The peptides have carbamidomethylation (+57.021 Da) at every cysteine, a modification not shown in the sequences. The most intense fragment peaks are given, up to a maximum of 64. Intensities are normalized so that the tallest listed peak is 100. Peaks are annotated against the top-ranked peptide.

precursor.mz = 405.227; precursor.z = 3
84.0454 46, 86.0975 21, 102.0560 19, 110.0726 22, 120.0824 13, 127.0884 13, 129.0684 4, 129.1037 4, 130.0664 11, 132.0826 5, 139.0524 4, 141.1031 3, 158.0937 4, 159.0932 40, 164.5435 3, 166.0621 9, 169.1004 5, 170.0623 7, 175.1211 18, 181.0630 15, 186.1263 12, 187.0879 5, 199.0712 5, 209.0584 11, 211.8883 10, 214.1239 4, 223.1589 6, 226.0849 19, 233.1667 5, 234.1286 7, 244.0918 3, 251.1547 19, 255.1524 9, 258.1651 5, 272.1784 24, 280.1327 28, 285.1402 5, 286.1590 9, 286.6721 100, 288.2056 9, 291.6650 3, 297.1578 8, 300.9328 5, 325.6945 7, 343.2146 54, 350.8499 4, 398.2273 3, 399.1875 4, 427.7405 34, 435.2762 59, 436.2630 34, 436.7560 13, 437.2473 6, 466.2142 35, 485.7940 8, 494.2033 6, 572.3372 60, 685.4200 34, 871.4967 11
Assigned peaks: y1 +R = 175.1211 | y2 +I = 288.2056 | y3 +F = 435.2762 | y4 +H = 572.3372 | y4^2+ = 286.6721 | y5 +L = 685.4200 | y5^2+ = 343.2146 | y6 +W = 871.4967 | y7^2+ +V = 485.7940 | b2 +EN = 244.0918 | y1-NH3 = 158.0937 | y6-NH3^2+ = 427.7405 | b2-H2O = 226.0849 | a1 = 102.0560 | internal LH-CO = 223.1589 | internal LH = 251.1547 | internal VW-CO = 258.1651 | internal HF = 285.1402 | internal VW = 286.1590 | E-H2O immonium = 84.0454 | L/I immonium = 86.0975 | H immonium = 110.0726 | F immonium = 120.0824 | W immonium = 159.0932
Match: ENVWLHFIR (99%)
Molecular formula: C58H84N16O13
Calculated monoisotopic mass: 1212.6404 Da
Matched intensity: 65%
Bond coverage: 7 of 8
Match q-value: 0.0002
Protein's organism: Homo sapiens
Stretches of unproven order: E1-N2

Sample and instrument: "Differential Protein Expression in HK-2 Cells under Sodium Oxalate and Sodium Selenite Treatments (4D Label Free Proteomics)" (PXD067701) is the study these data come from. The sample material stems from Homo sapiens. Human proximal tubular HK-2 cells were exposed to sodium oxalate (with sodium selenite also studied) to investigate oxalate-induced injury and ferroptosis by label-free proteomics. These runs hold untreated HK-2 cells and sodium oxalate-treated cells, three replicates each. The sample: strain: HK-2; material: cells. The enzyme used for digestion was trypsin. These are HCD spectra acquired on Q Exactive.